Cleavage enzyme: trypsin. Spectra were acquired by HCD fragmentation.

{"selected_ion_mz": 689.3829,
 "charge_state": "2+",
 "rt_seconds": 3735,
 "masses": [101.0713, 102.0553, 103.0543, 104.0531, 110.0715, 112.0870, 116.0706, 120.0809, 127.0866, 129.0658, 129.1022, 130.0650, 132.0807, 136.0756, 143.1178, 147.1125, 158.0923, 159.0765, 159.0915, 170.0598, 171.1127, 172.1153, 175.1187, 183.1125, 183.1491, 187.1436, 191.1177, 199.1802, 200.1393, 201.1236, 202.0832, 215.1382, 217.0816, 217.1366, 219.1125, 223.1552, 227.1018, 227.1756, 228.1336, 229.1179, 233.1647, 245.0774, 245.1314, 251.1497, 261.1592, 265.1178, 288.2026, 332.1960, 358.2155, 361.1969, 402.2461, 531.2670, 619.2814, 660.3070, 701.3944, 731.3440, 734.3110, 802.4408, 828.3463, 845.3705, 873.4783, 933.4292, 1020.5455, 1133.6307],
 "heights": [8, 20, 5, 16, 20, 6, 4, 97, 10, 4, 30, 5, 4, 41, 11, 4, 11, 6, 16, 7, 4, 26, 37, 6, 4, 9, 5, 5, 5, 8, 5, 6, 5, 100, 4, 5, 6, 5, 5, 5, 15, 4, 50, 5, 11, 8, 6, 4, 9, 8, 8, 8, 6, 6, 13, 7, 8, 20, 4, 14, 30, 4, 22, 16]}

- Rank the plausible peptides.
  * MILFATGLENIR - 0.99

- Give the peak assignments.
  217.1366  a2
120.0809  F immonium
245.1314  b2
175.1187  y1
873.4783  y8
1020.5455  y9
802.4408  y7
102.0553  E immonium
1133.6307  y10
104.0531  M immonium
233.1647  internal LF-CO
701.3944  y6
158.0923  y1-NH3
261.1592  internal LF
143.1178  internal GL-CO
358.2155  b3
402.2461  y3
112.0870  R-NH3 immonium
159.0765  internal TG
288.2026  y2
199.1802  internal IL-CO
228.1336  internal NI
200.1393  internal NI-CO
191.1177  internal FA-CO
227.1756  internal IL
332.1960  internal LFA
219.1125  internal FA
171.1127  internal GL